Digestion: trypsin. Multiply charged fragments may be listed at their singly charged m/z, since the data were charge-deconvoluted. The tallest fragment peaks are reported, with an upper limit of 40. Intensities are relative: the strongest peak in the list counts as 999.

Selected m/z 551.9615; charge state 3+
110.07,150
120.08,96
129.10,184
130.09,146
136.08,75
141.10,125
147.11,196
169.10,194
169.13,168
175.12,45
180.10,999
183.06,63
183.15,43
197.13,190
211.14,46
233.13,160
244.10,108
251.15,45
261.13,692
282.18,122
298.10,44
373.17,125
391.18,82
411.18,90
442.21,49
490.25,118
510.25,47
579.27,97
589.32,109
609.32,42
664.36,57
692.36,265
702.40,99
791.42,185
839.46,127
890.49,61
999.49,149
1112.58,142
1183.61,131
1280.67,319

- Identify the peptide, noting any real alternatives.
  LM[+15.9949]LPALC[+57.0215]HLVVEDK - secure, 99%

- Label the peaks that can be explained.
  147.11 (y1), 391.18 (y3), 490.25 (y4), 589.32 (y5), 702.40 (y6), 839.46 (y7), 999.49 (y8), 1112.58 (y9), 1183.61 (y10), 1280.67 (y11), 129.10 (y1-18), 130.09 (y1-17), 373.17 (y3-18), 197.13 (b2-64), 233.13 (a2), 141.10 (int PA-28), 169.10 (int PA), 183.15 (int LP-28), 211.14 (int LP), 251.15 (int HL), 282.18 (int LPA), 298.10 (int C[+57.0215]H), 411.18 (int LC[+57.0215]H), 442.21 (int PALC[+57.0215]), 510.25 (int C[+57.0215]HLV), 579.27 (int PALC[+57.0215]H), 692.36 (int PALC[+57.0215]HL), 110.07 (H immonium)

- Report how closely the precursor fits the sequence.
  m/z calculated: 551.9616. Resulting error: -0.2 ppm.

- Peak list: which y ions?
  y1, y3, y4, y5, y6, y7, y8, y9, y10 and y11.